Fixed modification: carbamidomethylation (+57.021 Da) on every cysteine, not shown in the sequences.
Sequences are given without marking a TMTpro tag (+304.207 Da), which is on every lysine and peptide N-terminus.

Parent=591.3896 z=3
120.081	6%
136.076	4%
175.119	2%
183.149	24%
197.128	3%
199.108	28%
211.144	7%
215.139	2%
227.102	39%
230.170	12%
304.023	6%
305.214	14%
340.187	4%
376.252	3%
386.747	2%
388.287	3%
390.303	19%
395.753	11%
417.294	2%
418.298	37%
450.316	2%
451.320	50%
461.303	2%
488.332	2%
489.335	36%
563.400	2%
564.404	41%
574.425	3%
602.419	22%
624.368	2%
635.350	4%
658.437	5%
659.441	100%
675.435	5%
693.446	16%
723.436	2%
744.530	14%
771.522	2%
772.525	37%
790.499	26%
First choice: IALGIPLPEIK - near certain, 99%
Elemental formula: C72[13C]14H148N14[15N]4O20
Monoisotopic mass: 1771.1468 Da
Error: +0.1 ppm
Cleavages seen: 9 of 10
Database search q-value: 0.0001
Protein: Carbamoyl-phosphate synthase [ammonia], mitochondrial (Cps1, P07756)
Taxon: Rattus norvegicus
Fragment annotation: [(451.32, "y1"), (564.40, "y2"), (693.45, "y3"), (790.50, "y4"), (395.75, "y4++"), (418.30, "b1"), (489.34, "b2"), (602.42, "b3"), (659.44, "b4"), (772.53, "b5"), (675.44, "y3-H2O"), (386.75, "y4-H2O++"), (390.30, "a1"), (574.43, "a3"), (744.53, "a5"), (183.15, "internal IP-CO"), (199.11, "internal PE-CO"), (211.14, "internal IP"), (227.10, "internal PE"), (340.19, "internal LPE"), (305.21, "intact tag")]

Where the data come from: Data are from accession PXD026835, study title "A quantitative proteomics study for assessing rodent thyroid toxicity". The biological material was derived from Rattus norvegicus. Experimental condition: strain: Wistar (RjHan:WI), male; material: liver; fraction: 2. The protease here was trypsin. The instrument was Q Exactive HF, and the fragmentation method was HCD.